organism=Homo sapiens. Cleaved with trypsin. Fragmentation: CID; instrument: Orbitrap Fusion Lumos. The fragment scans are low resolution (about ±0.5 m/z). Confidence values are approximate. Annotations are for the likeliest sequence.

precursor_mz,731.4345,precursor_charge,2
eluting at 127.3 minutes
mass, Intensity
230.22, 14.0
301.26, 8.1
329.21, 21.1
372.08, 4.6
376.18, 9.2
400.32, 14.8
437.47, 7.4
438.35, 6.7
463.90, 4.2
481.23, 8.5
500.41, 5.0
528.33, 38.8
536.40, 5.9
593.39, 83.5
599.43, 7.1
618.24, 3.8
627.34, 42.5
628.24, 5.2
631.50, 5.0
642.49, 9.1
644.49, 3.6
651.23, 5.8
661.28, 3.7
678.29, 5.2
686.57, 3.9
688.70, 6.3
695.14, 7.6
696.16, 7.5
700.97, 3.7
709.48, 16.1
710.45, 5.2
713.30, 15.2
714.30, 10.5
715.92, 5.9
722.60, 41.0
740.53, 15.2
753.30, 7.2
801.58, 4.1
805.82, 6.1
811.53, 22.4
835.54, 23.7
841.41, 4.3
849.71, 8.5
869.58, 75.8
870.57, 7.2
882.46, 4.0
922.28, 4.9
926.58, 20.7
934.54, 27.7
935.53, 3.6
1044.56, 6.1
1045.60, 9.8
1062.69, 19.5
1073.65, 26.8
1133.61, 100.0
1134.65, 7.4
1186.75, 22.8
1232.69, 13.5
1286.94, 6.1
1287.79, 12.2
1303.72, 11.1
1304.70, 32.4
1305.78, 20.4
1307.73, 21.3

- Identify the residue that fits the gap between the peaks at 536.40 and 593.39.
  The observed gap, 56.99, agrees with the residue mass of glycine (G), 57.02.

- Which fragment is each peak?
  536.40 y4, 593.39 y5, 835.54 y7, 934.54 y8, 1062.69 y9, 1133.61 y10, 329.21 b1, 400.32 b2, 528.33 b3, 627.34 b4, 740.53 b5, 869.58 b6, 926.58 b7, 1073.65 b8, 1186.75 b9, 1287.79 b10, 1044.56 y9-H2O, 1045.60 y9-NH3, 301.26 a1, 500.41 a3, 599.43 a4, 722.60 parent-H2O++, 628.24 b4 13C, 870.57 b6 13C, 935.53 y8 13C, 1134.65 y10 13C

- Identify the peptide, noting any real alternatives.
  [TMT6plex]-VAQVLEGFITR, 0.99

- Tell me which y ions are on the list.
  y4, y5, y7, y8, y9 and y10.

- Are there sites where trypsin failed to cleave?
  No, none.